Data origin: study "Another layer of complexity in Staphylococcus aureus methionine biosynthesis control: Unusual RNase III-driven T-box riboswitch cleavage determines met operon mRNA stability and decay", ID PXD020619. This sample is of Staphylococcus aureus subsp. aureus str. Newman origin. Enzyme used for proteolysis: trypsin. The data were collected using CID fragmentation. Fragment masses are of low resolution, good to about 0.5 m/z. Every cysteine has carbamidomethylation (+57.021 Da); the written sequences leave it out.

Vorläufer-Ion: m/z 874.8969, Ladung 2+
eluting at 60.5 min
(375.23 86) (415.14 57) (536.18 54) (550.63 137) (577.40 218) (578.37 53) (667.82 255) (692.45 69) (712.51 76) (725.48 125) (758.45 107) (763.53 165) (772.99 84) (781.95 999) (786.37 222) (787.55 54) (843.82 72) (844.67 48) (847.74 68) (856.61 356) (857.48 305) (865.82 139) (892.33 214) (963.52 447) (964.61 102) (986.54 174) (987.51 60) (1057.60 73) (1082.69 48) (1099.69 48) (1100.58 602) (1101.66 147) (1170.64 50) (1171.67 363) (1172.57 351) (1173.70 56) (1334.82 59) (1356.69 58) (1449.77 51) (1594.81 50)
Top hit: ADIDYAHAEADTTYGK[Label:13C(6)15N(2)] (99%)
Elemental formula: C69[13C]6H109N17[15N]2O29
Precursor error: +0.7 ppm
Matched intensity: 76%
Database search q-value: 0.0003
From protein: Small ribosomal subunit protein uS3 (rpsC, A6QJ86)
Position in protein: 179-194
Species: Staphylococcus aureus
Measured neutral mass: 1747.779 Da
Residues the ladder does not order: A1-D2, Y14-G15
Fragment matches:
(375.23 86)(y3) (415.14 57)(b4) (536.18 54)(unknown) (550.63 137)(unknown) (577.40 218)(y5) (578.37 53)(b5) (667.82 255)(y12²⁺) (692.45 69)(y6) (712.51 76)(unknown) (725.48 125)(y13²⁺) (758.45 107)(a7) (763.53 165)(y7) (772.99 84)(y14-H2O²⁺) (781.95 999)(y14²⁺) (786.37 222)(b7) (787.55 54)(b7 isotope) (843.82 72)(unknown) (844.67 48)(unknown) (847.74 68)(unknown) (856.61 356)(unknown) (857.48 305)(unknown) (865.82 139)(prec-H2O²⁺) (892.33 214)(y8) (963.52 447)(y9) (964.61 102)(y9 isotope) (986.54 174)(b9) (987.51 60)(b9 isotope) (1057.60 73)(b10) (1082.69 48)(y10-H2O) (1099.69 48)(unknown) (1100.58 602)(y10) (1101.66 147)(y10 isotope) (1170.64 50)(unknown) (1171.67 363)(y11) (1172.57 351)(unknown) (1173.70 56)(unknown) (1334.82 59)(y12) (1356.69 58)(b13-H2O) (1449.77 51)(y13) (1594.81 50)(b15)